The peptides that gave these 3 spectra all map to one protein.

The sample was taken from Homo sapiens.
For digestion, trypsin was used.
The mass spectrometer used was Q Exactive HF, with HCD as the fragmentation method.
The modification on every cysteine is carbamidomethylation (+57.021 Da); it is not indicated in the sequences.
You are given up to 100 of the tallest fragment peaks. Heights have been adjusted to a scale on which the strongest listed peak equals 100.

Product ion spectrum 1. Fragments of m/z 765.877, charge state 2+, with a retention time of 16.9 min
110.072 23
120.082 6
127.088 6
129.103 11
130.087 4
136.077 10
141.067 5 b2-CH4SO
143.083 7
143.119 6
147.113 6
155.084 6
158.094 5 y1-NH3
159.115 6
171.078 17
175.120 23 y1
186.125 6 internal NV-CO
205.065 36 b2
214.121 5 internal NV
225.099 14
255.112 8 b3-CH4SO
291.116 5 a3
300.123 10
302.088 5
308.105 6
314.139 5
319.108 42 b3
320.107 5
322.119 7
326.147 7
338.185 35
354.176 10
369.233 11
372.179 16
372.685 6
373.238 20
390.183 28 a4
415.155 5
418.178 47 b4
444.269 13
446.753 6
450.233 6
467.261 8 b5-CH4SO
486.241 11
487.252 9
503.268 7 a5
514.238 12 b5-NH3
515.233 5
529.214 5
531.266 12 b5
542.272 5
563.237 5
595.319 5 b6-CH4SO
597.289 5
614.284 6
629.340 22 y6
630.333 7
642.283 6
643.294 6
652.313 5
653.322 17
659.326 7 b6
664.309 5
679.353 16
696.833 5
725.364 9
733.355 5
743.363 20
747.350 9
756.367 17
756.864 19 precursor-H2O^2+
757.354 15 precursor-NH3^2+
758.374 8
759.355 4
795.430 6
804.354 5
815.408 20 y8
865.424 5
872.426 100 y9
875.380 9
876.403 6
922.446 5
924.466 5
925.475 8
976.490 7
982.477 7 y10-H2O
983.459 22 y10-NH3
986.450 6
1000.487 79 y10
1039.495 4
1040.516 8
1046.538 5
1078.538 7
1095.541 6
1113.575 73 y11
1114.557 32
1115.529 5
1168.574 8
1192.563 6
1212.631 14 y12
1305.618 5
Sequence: M[Oxidation]GNVLQGGEGQAPTR
Match confidence: 99%
Other candidates: none

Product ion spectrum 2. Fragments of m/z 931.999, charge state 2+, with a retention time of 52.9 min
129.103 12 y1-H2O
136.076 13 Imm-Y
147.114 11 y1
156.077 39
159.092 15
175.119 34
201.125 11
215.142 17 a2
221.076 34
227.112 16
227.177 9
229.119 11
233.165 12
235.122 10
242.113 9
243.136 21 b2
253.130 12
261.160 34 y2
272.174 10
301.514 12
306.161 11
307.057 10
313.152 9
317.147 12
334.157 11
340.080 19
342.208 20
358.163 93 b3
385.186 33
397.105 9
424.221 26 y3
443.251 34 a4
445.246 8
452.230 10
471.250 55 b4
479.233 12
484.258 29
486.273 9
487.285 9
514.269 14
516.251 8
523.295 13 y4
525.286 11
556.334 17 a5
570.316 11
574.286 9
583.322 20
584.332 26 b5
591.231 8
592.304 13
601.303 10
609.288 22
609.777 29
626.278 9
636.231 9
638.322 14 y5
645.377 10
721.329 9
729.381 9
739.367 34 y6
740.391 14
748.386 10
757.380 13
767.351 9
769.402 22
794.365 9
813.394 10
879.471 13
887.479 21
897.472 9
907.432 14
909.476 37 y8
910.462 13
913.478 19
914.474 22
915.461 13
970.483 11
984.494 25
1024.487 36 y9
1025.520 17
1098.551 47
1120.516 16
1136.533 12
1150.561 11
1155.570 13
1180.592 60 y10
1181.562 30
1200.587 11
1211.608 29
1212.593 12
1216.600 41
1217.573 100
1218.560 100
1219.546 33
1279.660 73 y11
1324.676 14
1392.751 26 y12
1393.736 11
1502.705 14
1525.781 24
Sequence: LEDLIVK[Formyl]DGLTDVYNK
Match confidence: 90%
Other candidates: none

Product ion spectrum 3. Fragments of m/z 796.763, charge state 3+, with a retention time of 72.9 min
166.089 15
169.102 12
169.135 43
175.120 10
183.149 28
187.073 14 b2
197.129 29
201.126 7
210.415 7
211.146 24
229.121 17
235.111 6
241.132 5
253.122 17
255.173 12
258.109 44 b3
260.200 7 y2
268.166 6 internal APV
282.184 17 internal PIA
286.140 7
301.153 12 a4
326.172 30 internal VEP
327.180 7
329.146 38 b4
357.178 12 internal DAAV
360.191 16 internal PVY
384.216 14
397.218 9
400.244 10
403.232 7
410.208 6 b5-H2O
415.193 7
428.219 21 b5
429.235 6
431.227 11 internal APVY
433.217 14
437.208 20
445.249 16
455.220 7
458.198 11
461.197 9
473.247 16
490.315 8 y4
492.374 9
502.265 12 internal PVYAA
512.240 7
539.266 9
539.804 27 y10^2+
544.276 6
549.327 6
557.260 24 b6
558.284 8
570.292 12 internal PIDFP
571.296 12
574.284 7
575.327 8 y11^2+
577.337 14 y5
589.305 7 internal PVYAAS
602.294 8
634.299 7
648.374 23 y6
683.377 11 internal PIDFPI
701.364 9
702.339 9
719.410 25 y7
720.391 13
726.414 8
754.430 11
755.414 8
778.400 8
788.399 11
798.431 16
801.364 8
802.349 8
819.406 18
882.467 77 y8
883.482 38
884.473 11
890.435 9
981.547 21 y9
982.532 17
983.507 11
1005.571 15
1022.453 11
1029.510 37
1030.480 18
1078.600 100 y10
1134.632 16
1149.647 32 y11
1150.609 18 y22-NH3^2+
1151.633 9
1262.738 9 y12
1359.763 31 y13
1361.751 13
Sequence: ADAAVEPIDFPIAPVYAASMVLK
Match confidence: 99%
Other candidates: none

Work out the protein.
Acetyl-CoA acetyltransferase, mitochondrial (ACAT1, P24752).

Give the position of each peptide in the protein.
MGNVLQGGEGQAPTR (91-105), LEDLIVKDGLTDVYNK (175-190), ADAAVEPIDFPIAPVYAASMVLK (316-338).

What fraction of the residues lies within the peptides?
54 of 427 residues covered (13%).